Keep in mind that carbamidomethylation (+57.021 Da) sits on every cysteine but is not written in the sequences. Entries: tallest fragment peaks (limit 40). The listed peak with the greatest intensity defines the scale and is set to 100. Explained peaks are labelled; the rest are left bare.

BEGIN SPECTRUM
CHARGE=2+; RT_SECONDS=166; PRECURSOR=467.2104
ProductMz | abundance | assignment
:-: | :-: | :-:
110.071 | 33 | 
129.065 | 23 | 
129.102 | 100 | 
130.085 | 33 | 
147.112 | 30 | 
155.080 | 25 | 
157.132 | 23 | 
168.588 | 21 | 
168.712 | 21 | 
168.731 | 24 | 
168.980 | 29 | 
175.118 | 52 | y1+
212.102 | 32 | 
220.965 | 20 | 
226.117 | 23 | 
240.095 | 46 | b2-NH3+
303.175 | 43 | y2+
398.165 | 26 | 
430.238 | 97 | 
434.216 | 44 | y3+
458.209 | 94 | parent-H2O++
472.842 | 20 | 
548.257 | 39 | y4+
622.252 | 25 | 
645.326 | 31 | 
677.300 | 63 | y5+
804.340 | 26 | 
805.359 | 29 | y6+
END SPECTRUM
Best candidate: QQENMQR, 99%
PTMs: none | Calculated monoisotopic mass: 932.4134 Da | Intensity explained: 38% | Protein's organism: Homo sapiens | Order not shown by the fragments: none

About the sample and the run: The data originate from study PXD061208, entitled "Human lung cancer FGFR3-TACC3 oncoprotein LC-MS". Species: Homo sapiens. Sample details: strain: A549; material: cell lysate immunoprecipitate; extract: anti-FLAG immunoprecipitation. The peptides result from digestion with trypsin. Which instrument and fragmentation? Orbitrap Exploris 480 and HCD.